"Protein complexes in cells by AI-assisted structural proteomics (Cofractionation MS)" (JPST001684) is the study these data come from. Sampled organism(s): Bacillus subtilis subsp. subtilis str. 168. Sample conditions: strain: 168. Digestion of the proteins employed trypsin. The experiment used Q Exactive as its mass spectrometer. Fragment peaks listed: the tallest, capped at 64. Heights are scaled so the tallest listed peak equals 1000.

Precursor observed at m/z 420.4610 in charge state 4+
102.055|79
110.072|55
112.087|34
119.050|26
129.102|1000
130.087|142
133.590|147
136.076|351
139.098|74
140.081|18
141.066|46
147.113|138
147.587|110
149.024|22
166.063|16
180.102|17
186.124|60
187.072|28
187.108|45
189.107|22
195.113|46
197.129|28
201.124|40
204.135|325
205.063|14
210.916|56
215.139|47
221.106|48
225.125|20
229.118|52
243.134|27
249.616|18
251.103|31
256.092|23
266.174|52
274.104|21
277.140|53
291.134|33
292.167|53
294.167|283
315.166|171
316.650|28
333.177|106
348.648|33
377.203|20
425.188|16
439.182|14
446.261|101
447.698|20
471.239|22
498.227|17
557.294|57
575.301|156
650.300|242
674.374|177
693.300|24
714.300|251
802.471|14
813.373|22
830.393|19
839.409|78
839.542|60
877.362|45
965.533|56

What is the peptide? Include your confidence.
RHM[+15.9949]GTDYKVEIEGK (99%)

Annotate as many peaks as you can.
y1-H2O (129.102), immonium Y (136.076), y2 (204.135), b2 (294.167), b6 (714.300), b6-CH4SO (650.300), y6 (674.374), y3-H2O (315.166), y5 (575.301), y1-NH3 (130.087), y1 (147.113), b2(2+) (147.587), y3 (333.177), y4 (446.261), immonium E (102.055), y2-H2O (186.124), y5-H2O (557.294), y8 (965.533), immonium H (110.072), b2-NH3 (277.140), int(YK) (292.167), int(VE) (229.118), a2 (266.174), b3(2+) (221.106), int(EI-CO) (215.139), b7 (877.362), y2-NH3 (187.108), int(VE-CO) (201.124), immonium R-NH3 (112.087), b5-H2O(2+) (291.134), b6-H2O(2+) (348.648), int(EG) (187.072), int(EI) (243.134), int(GTD-H2O) (256.092), int(GTD) (274.104), b3-CH4SO (377.203), int(EI-H2O) (225.125), b4(2+) (249.616), b4 (498.227), b7(2+) (439.182), int(M[+15.9949]G) (205.063), y7 (802.471)

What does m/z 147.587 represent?
At m/z 147.587: b2(2+), corresponding to the first 2 residues (RH), charge 2+.

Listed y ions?
y1, y2, y3, y4, y5, y6, y7 and y8.

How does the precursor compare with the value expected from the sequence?
From the calculated m/z, 420.4609, an error of +0.3 ppm follows.

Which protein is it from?
Chaperone protein DnaK (dnaK, P17820), residues 69 to 82.